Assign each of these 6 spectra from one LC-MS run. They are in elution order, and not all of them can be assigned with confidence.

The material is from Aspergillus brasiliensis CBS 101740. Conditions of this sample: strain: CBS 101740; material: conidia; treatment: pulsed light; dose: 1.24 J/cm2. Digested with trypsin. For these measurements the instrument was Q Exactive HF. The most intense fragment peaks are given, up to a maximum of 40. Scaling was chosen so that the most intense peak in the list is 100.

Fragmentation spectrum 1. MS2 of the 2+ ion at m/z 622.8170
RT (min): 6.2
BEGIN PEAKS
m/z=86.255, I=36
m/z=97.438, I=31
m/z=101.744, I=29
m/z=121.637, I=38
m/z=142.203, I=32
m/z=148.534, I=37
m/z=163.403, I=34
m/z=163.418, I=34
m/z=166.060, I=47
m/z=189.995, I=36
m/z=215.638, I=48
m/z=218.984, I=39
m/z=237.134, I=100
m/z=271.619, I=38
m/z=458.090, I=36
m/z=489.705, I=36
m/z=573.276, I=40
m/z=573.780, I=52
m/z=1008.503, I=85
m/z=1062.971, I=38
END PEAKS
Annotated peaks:
* 237.134 = b(2)
* 573.276 = y(10) 2+
* 573.780 = y(10) 2+ isotope
* 1008.503 = y(9)
Best match: VHFKDESSPAK (0.55)

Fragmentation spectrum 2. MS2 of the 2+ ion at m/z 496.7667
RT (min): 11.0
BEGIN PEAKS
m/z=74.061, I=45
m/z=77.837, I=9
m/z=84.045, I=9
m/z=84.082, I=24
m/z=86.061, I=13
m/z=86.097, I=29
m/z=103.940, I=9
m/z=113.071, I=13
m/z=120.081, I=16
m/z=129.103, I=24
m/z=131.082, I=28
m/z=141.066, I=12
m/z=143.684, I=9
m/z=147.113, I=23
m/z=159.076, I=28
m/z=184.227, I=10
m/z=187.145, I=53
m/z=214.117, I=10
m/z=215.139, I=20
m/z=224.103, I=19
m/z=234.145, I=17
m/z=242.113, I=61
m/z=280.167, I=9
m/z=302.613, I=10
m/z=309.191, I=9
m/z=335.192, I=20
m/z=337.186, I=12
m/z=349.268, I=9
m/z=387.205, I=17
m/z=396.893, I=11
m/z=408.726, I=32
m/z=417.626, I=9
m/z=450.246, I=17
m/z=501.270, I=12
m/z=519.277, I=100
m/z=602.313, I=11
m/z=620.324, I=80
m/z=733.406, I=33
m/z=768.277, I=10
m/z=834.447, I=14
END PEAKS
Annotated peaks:
* 74.061 = imm. T
* 84.045 = imm. E-H2O
* 84.082 = imm. K-NH3
* 86.097 = imm. L/I
* 129.103 = y(1)-H2O
* 131.082 = a(2)
* 141.066 = b(2)-H2O
* 147.113 = y(1)
* 159.076 = b(2)
* 234.145 = y(2)
* 408.726 = y(8)-H2O 2+
* 834.447 = y(8)
Best match: SAETLISGSK (0.35)

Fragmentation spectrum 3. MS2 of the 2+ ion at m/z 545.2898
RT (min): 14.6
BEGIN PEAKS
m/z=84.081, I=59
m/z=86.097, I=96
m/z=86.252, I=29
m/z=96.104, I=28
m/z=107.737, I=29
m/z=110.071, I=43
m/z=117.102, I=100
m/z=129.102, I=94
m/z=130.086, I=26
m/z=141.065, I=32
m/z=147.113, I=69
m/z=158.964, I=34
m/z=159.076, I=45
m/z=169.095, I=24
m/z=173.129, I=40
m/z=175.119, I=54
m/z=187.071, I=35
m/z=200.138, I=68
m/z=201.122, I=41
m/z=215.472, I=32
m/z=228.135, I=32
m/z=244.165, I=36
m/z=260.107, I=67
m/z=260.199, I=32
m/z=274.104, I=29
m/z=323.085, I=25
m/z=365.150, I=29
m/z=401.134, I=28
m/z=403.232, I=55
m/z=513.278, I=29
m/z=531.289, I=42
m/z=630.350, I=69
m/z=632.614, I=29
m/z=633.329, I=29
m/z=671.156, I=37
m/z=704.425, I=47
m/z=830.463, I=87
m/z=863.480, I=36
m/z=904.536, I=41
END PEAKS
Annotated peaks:
* 84.081 = imm. K-NH3
* 86.097 = imm. L/I
* 129.102 = y(1)-H2O
* 130.086 = y(1)-NH3
* 147.113 = y(1)
* 200.138 = y(2)-H2O
* 201.122 = y(2)-NH3
* 260.107 = b(2)
* 403.232 = y(4)
* 531.289 = y(5)
* 630.350 = y(6)
* 830.463 = y(8)
Best match: VC(cam)SIVQGQAK (0.95)
Calculated monoisotopic mass: 1088.5648 Da
Precursor error: +0.2 ppm
Explained intensity: 44%
Bond coverage: 5 of 9
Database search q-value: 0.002

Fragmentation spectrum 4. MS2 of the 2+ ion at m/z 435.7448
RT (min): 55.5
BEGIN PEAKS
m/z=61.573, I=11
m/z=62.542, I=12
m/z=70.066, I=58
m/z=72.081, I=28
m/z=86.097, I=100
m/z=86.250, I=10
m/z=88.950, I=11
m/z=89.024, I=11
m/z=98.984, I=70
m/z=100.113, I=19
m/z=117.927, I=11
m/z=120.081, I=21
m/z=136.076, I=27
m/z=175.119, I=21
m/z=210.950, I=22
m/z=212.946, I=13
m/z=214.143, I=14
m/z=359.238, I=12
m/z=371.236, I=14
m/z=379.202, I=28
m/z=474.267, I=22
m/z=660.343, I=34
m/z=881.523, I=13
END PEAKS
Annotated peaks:
* 70.066 = imm. P
* 86.097 = imm. L/I
* 175.119 = y(1)
* 359.238 = y(3)
* 379.202 = y(6) 2+
* 474.267 = y(4)
* 660.343 = y(5)
Best match: LPWDLAR (0.95)
Calculated monoisotopic mass: 869.4759 Da
Precursor error: -1.0 ppm
Explained intensity: 47%
Bond coverage: 5 of 6
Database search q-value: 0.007

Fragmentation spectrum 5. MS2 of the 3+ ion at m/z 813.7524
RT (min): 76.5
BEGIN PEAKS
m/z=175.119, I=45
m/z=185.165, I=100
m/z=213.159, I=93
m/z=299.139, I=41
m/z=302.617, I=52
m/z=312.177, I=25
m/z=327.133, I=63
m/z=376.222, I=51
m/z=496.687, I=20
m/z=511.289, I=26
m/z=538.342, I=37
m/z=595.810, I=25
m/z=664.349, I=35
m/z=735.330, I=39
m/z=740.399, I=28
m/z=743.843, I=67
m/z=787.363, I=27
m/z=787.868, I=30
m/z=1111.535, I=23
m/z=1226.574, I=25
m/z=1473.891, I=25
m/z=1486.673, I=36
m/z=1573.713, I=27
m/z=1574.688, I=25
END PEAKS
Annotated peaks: no ion series assigned
Best match: none found

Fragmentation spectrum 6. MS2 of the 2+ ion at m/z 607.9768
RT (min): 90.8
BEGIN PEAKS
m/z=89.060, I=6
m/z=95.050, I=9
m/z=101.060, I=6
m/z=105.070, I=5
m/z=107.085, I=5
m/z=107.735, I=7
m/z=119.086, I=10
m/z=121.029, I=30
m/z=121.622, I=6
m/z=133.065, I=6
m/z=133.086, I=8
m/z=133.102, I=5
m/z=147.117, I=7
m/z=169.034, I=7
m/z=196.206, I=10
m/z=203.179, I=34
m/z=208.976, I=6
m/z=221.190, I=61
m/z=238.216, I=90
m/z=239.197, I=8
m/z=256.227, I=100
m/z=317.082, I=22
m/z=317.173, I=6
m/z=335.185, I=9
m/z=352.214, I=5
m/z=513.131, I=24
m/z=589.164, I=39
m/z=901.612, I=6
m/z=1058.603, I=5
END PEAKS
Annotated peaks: no ion series assigned
Best match: none found